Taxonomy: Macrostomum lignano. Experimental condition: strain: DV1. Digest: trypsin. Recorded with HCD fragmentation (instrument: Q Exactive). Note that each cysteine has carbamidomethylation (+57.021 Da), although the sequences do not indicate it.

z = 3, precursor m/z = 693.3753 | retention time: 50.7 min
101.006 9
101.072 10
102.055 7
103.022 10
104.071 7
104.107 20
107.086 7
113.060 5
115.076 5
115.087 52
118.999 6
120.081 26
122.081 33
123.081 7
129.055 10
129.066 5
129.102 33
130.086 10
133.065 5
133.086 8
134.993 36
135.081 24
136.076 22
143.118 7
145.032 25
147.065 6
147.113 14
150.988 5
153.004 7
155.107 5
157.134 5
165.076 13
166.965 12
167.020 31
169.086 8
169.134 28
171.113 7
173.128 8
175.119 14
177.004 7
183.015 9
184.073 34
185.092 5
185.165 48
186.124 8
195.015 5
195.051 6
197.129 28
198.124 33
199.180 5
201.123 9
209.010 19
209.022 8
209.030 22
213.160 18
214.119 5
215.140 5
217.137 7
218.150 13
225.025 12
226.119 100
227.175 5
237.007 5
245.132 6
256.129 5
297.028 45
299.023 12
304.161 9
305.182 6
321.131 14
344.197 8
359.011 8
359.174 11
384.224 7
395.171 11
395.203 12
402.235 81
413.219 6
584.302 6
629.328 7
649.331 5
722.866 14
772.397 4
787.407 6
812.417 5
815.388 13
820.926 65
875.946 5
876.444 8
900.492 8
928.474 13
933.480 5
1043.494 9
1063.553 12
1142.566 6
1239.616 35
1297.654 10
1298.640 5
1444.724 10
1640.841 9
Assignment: LVPQPVFSFYLNRDPSAK (high, 99%)
PTMs: none
Elemental formula: C98H148N24O26
Monoisotopic mass: 2077.0997 Da
Explained intensity: 33%
Bonds covered: 12 of 17
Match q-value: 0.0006
Neutral mass: 2077.104 Da
Residues whose order the peaks leave open: L1-V2, P3-Q4, S8-F9, N12-D14
Matched peaks:
imm Q 101.072
imm F 120.081
y1-H2O 129.102
y1-NH3 130.086
imm Y 136.076
y1 147.113
a2 185.165
y2-NH3 201.123
b2 213.160
y2 218.150
int PSA 256.129
y3 305.182
int PVF 344.197
y4-H2O 384.224
y4 402.235
y11++ 649.331
y12++ 722.866
y13++ 772.397
y7 787.407
y14-NH3++ 812.417
y14++ 820.926
y15-H2O++ 875.946
y15-NH3++ 876.444
y8 900.492
y16++ 933.480
y9 1063.553
y11 1297.654
y12 1444.724
y14 1640.841